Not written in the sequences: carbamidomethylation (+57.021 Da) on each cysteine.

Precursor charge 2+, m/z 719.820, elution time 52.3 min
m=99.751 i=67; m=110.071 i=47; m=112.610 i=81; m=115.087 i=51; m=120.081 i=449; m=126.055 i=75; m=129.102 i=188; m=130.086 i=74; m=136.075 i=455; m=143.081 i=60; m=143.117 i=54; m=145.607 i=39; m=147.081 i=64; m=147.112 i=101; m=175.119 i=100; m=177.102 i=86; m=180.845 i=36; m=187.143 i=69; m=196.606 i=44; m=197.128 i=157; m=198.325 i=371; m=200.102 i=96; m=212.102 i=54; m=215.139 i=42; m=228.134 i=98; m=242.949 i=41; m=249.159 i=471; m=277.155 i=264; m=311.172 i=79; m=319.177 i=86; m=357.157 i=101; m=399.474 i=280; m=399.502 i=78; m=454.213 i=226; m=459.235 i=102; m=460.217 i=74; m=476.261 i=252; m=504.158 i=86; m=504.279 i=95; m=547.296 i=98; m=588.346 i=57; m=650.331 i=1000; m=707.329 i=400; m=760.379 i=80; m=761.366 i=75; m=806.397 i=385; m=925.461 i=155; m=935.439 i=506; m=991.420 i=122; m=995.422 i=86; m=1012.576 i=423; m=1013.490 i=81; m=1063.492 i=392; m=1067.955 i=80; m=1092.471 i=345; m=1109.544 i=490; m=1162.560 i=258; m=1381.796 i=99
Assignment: AAGFPCMDAEELK (probable)
Mods: only the fixed ones
Molecular formula: C61H95N15O21S2
Bonds covered: 5 of 12
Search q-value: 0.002
Precursor neutral mass: 1437.625 Da
Identified fragments:
a2 115.087
imm. F 120.081
y1-H2O 129.102
y1-NH3 130.086
b2 143.081
y1 147.112
b3 200.102
y8 995.422
y9 1092.471

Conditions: The biological material was derived from Schistosoma mansoni. The sample: material: esophageal fragment of adult worm; time: adult, 45 days after mouse infection. The digesting enzyme was trypsin. Spectra from Q Exactive HF.